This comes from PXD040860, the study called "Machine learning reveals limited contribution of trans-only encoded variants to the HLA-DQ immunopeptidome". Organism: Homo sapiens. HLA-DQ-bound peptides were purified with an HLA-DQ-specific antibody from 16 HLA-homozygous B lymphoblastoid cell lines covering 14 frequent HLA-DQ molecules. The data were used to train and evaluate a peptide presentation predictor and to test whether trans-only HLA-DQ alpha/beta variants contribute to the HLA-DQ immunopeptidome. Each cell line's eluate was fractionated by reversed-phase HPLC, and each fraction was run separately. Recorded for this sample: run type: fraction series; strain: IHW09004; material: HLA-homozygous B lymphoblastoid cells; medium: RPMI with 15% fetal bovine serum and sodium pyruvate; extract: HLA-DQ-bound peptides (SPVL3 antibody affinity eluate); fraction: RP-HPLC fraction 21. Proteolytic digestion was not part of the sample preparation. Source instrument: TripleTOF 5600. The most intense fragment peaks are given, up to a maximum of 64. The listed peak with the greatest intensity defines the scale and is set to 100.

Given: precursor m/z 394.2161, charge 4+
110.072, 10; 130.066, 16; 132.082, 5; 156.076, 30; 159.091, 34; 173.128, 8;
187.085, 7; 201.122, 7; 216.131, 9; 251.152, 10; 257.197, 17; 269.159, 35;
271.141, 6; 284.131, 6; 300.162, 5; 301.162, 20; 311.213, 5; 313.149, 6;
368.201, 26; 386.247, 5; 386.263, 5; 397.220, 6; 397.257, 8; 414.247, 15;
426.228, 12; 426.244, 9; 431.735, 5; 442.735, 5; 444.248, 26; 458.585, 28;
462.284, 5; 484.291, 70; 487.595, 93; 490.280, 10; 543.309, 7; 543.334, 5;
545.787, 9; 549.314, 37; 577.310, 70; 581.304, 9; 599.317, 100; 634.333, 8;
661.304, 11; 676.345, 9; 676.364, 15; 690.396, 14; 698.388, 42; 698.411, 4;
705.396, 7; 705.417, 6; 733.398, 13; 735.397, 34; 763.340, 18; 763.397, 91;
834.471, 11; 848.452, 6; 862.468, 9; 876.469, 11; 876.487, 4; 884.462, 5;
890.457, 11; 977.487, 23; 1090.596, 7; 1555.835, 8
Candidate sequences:
1. LSGRLYWVDSKLH, probability 0.99
Mods: none; Monoisotopic mass: 1572.8413 Da; Mass error: -3.8 ppm; Backbone bonds with an ion: 10 of 12; Precursor neutral mass: 1572.835 Da
Assigned peaks: y1 = 156.076; y2 = 269.159; y3 = 397.257; y4 = 484.291; y5 = 599.317; y5^2 = 300.162; y6 = 698.388; y7 = 884.462; y7^2 = 442.735; y11^3 = 458.585; y12^3 = 487.595; b2 = 201.122; b4 = 414.247; b6 = 690.396; b7 = 876.469; b9^2 = 545.787; y2-H2O = 251.152; y5-H2O = 581.304; b4-NH3 = 397.220; a2 = 173.128; internal SGR = 301.162; internal DSKL = 444.248; internal GRLY = 490.280; immonium H = 110.072; immonium W = 159.091